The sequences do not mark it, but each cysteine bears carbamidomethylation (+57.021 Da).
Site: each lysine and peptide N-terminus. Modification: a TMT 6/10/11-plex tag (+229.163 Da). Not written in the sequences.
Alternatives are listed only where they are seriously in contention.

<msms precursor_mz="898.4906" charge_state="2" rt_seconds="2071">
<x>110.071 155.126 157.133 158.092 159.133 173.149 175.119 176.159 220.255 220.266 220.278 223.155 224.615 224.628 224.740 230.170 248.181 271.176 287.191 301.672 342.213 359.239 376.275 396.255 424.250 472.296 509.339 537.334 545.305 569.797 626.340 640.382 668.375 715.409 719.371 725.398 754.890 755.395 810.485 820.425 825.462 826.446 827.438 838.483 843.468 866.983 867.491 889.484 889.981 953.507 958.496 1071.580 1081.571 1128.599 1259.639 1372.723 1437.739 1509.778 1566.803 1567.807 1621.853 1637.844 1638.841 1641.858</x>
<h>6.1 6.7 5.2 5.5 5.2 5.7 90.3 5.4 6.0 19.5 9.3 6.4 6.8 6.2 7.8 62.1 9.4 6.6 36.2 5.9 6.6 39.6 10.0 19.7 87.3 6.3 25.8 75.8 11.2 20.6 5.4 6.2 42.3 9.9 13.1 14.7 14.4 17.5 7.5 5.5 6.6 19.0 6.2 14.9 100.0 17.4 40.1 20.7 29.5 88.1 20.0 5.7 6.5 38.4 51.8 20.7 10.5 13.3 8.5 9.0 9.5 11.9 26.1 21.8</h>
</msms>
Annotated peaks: 175.119 [y1], 359.239 [y3], 545.305 [y5], 715.409 [y7], 843.468 [y8], 958.496 [y9], 1071.580 [y10], 1128.599 [y11], 1259.639 [y12], 1372.723 [y13], 1509.778 [y14], 755.395 [y14^2], 287.191 [b1], 424.250 [b2], 537.334 [b3], 668.375 [b4], 725.398 [b5], 838.483 [b6], 953.507 [b7], 1081.571 [b8], 569.797 [b9^2], 626.340 [b10^2], 1437.739 [b12], 719.371 [b12^2], 754.890 [b13^2], 1621.853 [b14], 158.092 [y1-17], 271.176 [y2-17], 342.213 [y3-17], 640.382 [y6-18], 825.462 [y8-18], 826.446 [y8-17], 396.255 [a2], 509.339 [a3], 810.485 [a6], 889.484 [prec-18^2], 889.981 [prec-17^2], 110.071 [Imm-H], 230.170 [whole tag]
Assignment: GHIMGIDQGLGEAIR
How sure: 99%
Calculated monoisotopic mass: 1794.9613 Da | Precursor error: +3.0 ppm | Matched intensity: 80% | Backbone bonds with an ion: 13 of 14 | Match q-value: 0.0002 | Source protein: Hemerythrin (DQK91_01060, A0A6P1ZL72) | Protein positions: 119-133 | Protein's organism: Oceanidesulfovibrio marinus | Measured neutral mass: 1794.967 Da | Residues the ladder does not order: G11-E12

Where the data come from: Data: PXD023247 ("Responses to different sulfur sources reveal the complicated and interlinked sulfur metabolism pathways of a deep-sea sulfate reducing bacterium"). Sample source (organism): Oceanidesulfovibrio marinus. Sample details: run type: fraction series; strain: CS1; material: cells. Digestion enzyme: trypsin. These are HCD spectra acquired on Q Exactive Plus.